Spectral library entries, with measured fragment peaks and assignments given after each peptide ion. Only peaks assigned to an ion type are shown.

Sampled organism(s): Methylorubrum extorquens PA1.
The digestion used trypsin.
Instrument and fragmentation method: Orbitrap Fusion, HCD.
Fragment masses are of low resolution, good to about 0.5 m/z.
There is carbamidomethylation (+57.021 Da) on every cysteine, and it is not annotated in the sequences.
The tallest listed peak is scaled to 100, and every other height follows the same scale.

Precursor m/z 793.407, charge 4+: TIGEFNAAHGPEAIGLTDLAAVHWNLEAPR
187.2 <64> a2+
215.2 <16> b2+
632.4 <10> y11++
699.4 <5> y6+
787.4 <29> b8-NH3+
797.3 <8> y14++
882.3 <9> y16++
885.6 <7> y7+
924.3 <11> y26+++ or b9-NH3+
974.4 <7> y18++
986.6 <100> y28+++
1022.5 <10> y8+
1023.6 <6> y8+ iso1
1087.3 <5> y20++
1116.0 <13> y21++
1121.8 <6> y9+
Confidence: almost certain, 99%

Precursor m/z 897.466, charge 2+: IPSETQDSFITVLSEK
147.2 <14> y1+
183.2 <17> a2+
193.2 <17> b2-H2O+
363.2 <27> y3+
476.3 <29> y4+
676.5 <14> y6+
841.1 <100> y15++
888.5 <17> parent-H2O++
936.7 <13> y8+
987.6 <11> b9-H2O+
1005.5 <12> b9+
1023.7 <14> y9+
1138.6 <26> y10+
1219.6 <19> b11+
1266.7 <19> y11+
1300.7 <10> b12-H2O+
1367.8 <12> y12+
1584.0 <13> y14+
1584.8 <11> y14+ iso1
Confidence: almost certain, 99%

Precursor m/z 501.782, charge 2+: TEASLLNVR
175.2 <6> y1+
203.1 <74> a2+
231.0 <66> b2+
284.2 <7> b3-H2O+
302.2 <14> b3+
378.0 <7> y7-H2O++
388.2 <11> y3+
389.3 <7> b4+
484.3 <11> y4-NH3+ or b5-H2O+
493.0 <16> parent-H2O++
701.5 <33> y6+
702.4 <9> y6+ iso1
755.5 <7> y7-NH3+
772.5 <100> y7+
773.5 <48> y7+ iso1
Confidence: almost certain, 99%